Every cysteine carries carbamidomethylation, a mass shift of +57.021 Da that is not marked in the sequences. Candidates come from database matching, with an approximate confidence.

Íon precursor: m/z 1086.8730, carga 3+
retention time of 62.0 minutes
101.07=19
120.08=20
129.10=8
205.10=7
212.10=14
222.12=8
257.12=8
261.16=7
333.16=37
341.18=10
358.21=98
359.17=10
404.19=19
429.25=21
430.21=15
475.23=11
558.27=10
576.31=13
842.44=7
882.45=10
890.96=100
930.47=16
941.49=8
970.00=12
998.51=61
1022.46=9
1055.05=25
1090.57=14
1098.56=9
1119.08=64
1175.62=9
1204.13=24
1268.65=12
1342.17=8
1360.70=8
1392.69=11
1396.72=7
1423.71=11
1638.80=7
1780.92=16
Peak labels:
ion	m/z
y2	261.16
y3	358.21
y4	429.25
y5	576.31
y9	930.47
y11	1098.56
y16^2	842.44
y17	1780.92
y17^2	890.96
y18^2	941.49
y19^2	970.00
y20^2	998.51
y21^2	1055.05
y22^2	1090.57
y23^2	1119.08
y24^2	1175.62
y25^2	1204.13
y26^2	1268.65
y28^2	1392.69
b2	205.10
b3	333.16
b4	404.19
b5	475.23
b10	1022.46
y1-18	129.10
y3-17	341.18
y17-17^2	882.45
y28-64^2	1360.70
b6-18	558.27
internal PN	212.10
internal GQA	257.12
internal PAFN	430.21
immonium Q	101.07
immonium F	120.08
Sequences that fit:
1. FGQAATM(ox)EGIGAIGGTPPAFNRPAPGAEFAPNK: firm
Calculated mass: 3257.5928 Da
Precursor error: +1.3 ppm
Backbone bonds with an ion: 21 of 32
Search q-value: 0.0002
Taxon: Mus musculus
Measured neutral mass: 3257.597 Da

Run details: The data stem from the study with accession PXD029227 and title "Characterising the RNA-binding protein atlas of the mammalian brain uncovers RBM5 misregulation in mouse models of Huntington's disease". The sample was taken from Mus musculus. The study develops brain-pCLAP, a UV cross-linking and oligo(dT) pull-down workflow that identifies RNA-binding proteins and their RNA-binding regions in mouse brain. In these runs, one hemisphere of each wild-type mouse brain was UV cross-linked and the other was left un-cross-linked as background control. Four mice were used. The sample: material: brain hemisphere dissociated cells; genotype: wild type (R6/2 littermate); treatment: UV cross-linked (254 nm); extract: oligo(dT) pull-down of RNA-bound peptides; method: Q Exactive HF, C18 nanoLC, DDA. The enzyme used for digestion was trypsin. MS2 fragmentation method: HCD.